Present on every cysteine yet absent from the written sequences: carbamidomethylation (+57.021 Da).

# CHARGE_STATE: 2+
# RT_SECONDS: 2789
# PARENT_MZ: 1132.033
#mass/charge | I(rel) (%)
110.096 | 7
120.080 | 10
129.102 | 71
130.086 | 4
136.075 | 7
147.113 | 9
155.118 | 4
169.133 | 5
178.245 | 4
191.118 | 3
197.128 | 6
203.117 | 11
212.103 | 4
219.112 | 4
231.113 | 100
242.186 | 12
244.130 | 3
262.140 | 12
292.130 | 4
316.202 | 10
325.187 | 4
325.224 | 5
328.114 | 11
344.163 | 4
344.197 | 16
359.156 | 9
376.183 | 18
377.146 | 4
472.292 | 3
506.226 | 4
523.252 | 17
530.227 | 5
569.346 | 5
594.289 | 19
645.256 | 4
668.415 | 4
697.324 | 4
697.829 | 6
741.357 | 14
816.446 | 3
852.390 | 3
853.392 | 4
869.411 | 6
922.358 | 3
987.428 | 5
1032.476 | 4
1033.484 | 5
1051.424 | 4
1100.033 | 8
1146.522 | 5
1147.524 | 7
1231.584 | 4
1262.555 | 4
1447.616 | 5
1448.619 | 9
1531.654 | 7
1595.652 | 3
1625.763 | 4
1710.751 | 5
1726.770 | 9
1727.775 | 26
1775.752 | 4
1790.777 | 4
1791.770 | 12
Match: (carb)-FGIKPVMGEDNYQFAFNDK
Reliability: 70%
Other possibilities: FGIK(carb)PVMGEDNYQFAFNDK (confidence 10%); something else (confidence 20%)
Localization is not certain.
Peak labels (top candidate): 120.08 [F immonium] | 129.10 [y1-H2O] | 130.09 [y1-NH3] | 136.08 [Y immonium] | 147.11 [y1] | 244.13 [y2-H2O] | 262.14 [y2] | 325.22 [int. KPV] | 359.16 [y3-NH3] | 376.18 [y3] | 377.15 [int. FND] | 506.23 [y4-NH3] | 523.25 [y4] | 594.29 [y5] | 697.83 [b12^2] | 741.36 [y6] | 816.45 [b7] | 852.39 [y7-NH3] | 869.41 [y7] | 1032.48 [y8] | 1146.52 [y9] | 1147.52 [y9+i] | 1231.58 [b11] | 1447.62 [y12] | 1448.62 [y12+i]

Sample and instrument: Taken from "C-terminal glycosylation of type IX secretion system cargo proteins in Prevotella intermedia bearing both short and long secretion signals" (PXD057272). The analysed material came from Prevotella intermedia ATCC 25611 = DSM 20706. Recorded for this sample: strain: ATCC 25611; medium: brain-heart infusion and tryptic soy broth with hemin, vitamin K and cysteine; time: 24 h growth. The peptides result from digestion with trypsin. The peptides were measured on Orbitrap Fusion Lumos.